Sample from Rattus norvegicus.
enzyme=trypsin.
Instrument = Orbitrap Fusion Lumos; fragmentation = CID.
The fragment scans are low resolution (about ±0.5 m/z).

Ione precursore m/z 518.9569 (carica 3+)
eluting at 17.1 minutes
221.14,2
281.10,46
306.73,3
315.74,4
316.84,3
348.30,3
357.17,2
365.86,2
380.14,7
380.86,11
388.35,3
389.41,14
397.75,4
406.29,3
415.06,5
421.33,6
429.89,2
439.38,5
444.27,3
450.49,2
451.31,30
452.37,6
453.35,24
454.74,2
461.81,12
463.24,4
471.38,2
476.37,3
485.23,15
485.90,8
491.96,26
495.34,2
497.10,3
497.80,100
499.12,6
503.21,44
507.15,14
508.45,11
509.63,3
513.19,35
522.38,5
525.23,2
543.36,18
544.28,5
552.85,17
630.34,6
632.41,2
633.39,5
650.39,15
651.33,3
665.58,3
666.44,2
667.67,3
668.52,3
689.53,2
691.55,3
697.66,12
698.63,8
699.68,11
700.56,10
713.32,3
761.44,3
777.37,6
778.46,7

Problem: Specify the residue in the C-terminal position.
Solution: It is lysine (K).

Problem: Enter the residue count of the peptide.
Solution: 8 residues in total.

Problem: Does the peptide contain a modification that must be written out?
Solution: Yes, the peptide carries a TMTpro tag on the N-terminus, oxidation on M4 and a TMTpro tag on K8.

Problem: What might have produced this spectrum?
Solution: [TMTpro]-THSM[Oxidation]QQAK[TMTpro], probability 0.99

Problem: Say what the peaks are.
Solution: 389.41 b4(2+) | 406.29 b1 | 451.31 y1 | 452.37 y1 iso1 | 453.35 b5(2+) | 463.24 y5(2+) | 497.80 y6-18(2+) | 507.15 y6(2+) | 508.45 b6-18(2+) | 513.19 parent-18(3+) | 522.38 y2 | 543.36 b2 | 544.28 b2 iso1 | 552.85 b7(2+) | 630.34 b3 | 632.41 y3-18 | 633.39 y3-17 | 650.39 y3 | 651.33 y3 iso1 | 777.37 b4 | 778.46 y4

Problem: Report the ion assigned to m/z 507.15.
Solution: Identity of m/z 507.15: y6(2+) - the last 6 residues (SMQQAK), charge 2+.

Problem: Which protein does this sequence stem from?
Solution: Oxidation resistance protein 1 (Oxr1, Q4V8B0), residues 501 to 508.